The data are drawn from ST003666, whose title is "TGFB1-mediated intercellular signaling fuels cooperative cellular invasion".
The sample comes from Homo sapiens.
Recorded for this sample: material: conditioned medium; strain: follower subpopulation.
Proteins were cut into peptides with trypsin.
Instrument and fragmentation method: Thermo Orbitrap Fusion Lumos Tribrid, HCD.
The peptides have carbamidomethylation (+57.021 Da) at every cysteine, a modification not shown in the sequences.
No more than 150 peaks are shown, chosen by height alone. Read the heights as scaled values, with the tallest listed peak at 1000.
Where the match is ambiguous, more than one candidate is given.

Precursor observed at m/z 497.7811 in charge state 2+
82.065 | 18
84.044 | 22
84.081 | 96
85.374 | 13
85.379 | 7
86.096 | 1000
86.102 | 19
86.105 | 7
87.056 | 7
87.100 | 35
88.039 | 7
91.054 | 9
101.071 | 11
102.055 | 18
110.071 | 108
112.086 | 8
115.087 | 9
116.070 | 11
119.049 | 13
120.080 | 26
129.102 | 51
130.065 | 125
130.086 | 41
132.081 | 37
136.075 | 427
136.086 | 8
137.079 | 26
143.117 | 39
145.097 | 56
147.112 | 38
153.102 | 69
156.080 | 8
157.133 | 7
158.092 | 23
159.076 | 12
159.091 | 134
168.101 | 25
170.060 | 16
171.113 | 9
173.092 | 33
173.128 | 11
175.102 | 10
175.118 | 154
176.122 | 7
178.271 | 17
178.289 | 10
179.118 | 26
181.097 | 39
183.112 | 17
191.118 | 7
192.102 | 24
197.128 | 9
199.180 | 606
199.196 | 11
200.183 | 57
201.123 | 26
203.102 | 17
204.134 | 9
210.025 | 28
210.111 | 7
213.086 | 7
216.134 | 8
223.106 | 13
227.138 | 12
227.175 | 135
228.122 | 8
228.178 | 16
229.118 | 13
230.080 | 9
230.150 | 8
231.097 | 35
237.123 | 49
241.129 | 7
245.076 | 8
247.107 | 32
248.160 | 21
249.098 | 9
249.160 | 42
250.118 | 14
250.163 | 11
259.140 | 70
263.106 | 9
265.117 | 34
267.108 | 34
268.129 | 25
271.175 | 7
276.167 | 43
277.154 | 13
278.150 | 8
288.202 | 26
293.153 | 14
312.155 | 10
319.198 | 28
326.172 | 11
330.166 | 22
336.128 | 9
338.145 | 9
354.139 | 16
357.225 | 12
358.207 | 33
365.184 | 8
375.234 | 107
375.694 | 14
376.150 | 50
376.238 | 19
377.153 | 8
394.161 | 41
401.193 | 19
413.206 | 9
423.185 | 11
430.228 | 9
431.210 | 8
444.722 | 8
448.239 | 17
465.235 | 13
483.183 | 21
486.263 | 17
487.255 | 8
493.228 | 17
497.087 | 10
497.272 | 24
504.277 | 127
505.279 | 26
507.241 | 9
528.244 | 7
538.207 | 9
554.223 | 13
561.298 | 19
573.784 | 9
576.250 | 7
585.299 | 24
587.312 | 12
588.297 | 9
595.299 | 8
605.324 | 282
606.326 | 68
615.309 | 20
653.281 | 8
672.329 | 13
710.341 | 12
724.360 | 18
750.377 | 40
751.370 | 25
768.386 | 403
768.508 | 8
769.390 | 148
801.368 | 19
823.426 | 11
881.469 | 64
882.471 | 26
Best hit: LLYTEVTR [99%]
PTMs: none; Chemical formula: C45H75N11O14; Calculated monoisotopic mass: 993.5495 Da; Mass error: -1.9 ppm; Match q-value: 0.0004; Observed mass: 993.548 Da; Termini: one end was not made by the enzyme; Stretches of unproven order: none
What each peak is:
m/z 84.044: E-H2O immonium
m/z 86.096: L/I immonium
m/z 102.055: E immonium
m/z 112.086: R-NH3 immonium
m/z 136.075: Y immonium
m/z 137.079: Y immonium isotope
m/z 158.092: y1-NH3
m/z 173.128: internal VT-CO
m/z 175.118: y1
m/z 176.122: y1 isotope
m/z 183.112: internal VT-H2O
m/z 199.180: a2
m/z 200.183: a2 isotope
m/z 201.123: internal VT
m/z 203.102: internal TE-CO
m/z 213.086: internal TE-H2O
m/z 227.175: b2
m/z 228.178: b2 isotope
m/z 229.118: internal EV
m/z 231.097: internal TE
m/z 237.123: internal YT-CO
m/z 247.107: internal YT-H2O
m/z 249.160: internal LY-CO
m/z 250.163: internal LY-CO isotope
m/z 259.140: y2-NH3
m/z 265.117: internal YT
m/z 276.167: y2
m/z 277.154: internal LY
m/z 312.155: internal TEV-H2O
m/z 330.166: internal TEV
m/z 357.225: y3-H2O
m/z 358.207: y3-NH3
m/z 375.234: y3
m/z 375.694: y6-H2O++
m/z 376.150: internal YTE-H2O
m/z 376.238: y3 isotope
m/z 377.153: internal YTE-H2O isotope
m/z 394.161: internal YTE
m/z 431.210: internal TEVT
m/z 486.263: y4-H2O
m/z 487.255: y4-NH3
m/z 493.228: internal YTEV
m/z 504.277: y4
m/z 505.279: y4 isotope
m/z 507.241: internal LYTE
m/z 587.312: y5-H2O
m/z 588.297: y5-NH3
m/z 605.324: y5
m/z 606.326: y5 isotope
m/z 750.377: y6-H2O
m/z 768.386: y6
m/z 769.390: y6 isotope
m/z 881.469: y7
m/z 882.471: y7 isotope